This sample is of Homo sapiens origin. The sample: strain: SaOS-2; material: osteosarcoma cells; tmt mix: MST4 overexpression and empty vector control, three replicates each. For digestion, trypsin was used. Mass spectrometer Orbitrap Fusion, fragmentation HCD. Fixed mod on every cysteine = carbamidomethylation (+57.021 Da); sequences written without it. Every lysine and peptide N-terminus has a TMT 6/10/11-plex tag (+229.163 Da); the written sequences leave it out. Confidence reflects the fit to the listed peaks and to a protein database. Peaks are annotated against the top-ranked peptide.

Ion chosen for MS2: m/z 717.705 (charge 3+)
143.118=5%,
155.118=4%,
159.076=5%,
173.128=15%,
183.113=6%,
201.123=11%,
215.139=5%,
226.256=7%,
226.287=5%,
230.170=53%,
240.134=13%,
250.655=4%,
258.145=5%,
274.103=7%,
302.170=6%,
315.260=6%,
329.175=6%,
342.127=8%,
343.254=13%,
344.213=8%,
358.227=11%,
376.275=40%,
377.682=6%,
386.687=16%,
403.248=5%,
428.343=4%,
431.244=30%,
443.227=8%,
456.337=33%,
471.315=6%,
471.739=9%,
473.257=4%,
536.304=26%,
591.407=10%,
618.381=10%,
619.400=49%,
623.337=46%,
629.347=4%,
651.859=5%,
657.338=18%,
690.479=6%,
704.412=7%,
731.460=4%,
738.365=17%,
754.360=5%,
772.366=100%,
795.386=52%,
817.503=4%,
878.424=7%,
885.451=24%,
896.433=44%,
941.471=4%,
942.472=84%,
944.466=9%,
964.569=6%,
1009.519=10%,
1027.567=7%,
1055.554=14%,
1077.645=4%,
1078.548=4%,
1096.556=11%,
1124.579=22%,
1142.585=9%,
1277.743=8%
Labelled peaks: 159.076 (internal TG); 173.128 (internal LS-CO); 183.113 (internal LS-H2O); 201.123 (internal LS); 215.139 (internal LT); 230.170 (cleaved tag); 240.134 (internal GLS-H2O); 258.145 (internal GLS); 274.103 (internal TGD); 302.170 (internal SLT); 342.127 (internal PED); 344.213 (b1); 376.275 (y1); 403.248 (a2); 431.244 (b2); 536.304 (y2); 623.337 (y3); 629.347 (a4); 657.338 (b4); 738.365 (y4); 754.360 (b5-H2O); 772.366 (b5); 795.386 (y5); 878.424 (y6-H2O); 885.451 (b6); 896.433 (y6); 942.472 (b7); 1009.519 (y7); 1027.567 (a8); 1055.554 (b8); 1078.548 (y8-H2O); 1096.556 (y8); 1124.579 (b9-H2O); 1142.585 (b9)
Possible peptides:
1. NSPEDLGLSLTGDSCK, probability 99%
Molecular formula: C84[13C]8H153N21[15N]2O33S | Theoretical neutral mass: 2150.0931 Da | Intensity explained: 72% | Species: Homo sapiens